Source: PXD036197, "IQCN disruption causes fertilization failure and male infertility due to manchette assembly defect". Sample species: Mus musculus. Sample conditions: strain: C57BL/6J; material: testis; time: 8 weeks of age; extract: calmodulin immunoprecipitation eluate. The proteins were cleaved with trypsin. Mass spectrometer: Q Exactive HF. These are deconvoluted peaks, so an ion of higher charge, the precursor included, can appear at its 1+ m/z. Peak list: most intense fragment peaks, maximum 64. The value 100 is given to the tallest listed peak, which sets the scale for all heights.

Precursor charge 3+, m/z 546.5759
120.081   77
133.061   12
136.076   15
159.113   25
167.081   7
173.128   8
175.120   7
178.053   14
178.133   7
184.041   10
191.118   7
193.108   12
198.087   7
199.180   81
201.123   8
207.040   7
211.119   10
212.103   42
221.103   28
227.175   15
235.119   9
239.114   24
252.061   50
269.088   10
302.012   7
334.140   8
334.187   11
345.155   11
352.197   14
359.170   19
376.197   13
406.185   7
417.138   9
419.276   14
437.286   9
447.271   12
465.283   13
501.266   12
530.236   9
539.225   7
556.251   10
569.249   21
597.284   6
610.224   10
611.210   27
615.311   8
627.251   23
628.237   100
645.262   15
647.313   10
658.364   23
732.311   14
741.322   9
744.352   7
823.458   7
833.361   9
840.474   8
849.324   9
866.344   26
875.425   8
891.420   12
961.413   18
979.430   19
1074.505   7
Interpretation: SVTTEDTATYYC(+57.02)AR [0.85]
Chemical formula: C68H104N18O27S | Calculated monoisotopic mass: 1636.7039 Da | Mass error: +1.2 ppm | Cleavages seen: 5 of 13 | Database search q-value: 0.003 | Residues the ladder does not order: S1-A8, C12-A13
Explained peaks:
120.081   77 (?)
133.061   12 (?)
136.076   15 (immonium Y)
159.113   25 (a2)
167.081   7 (?)
173.128   8 (?)
175.120   7 (y1)
178.053   14 (?)
178.133   7 (?)
184.041   10 (?)
191.118   7 (?)
193.108   12 (?)
198.087   7 (?)
199.180   81 (?)
201.123   8 (?)
207.040   7 (?)
211.119   10 (?)
212.103   42 (?)
221.103   28 (?)
227.175   15 (?)
235.119   9 (?)
239.114   24 (?)
252.061   50 (?)
269.088   10 (?)
302.012   7 (?)
334.140   8 (?)
334.187   11 (?)
345.155   11 (?)
352.197   14 (?)
359.170   19 (?)
376.197   13 (?)
406.185   7 (y3)
417.138   9 (?)
419.276   14 (?)
437.286   9 (?)
447.271   12 (?)
465.283   13 (?)
501.266   12 (?)
530.236   9 (?)
539.225   7 (?)
556.251   10 (?)
569.249   21 (y4)
597.284   6 (?)
610.224   10 (?)
611.210   27 (?)
615.311   8 (?)
627.251   23 (?)
628.237   100 (?)
645.262   15 (?)
647.313   10 (?)
658.364   23 (?)
732.311   14 (y5)
741.322   9 (?)
744.352   7 (?)
823.458   7 (?)
833.361   9 (y6)
840.474   8 (?)
849.324   9 (?)
866.344   26 (?)
875.425   8 (?)
891.420   12 (?)
961.413   18 (?)
979.430   19 (?)
1074.505   7 (?)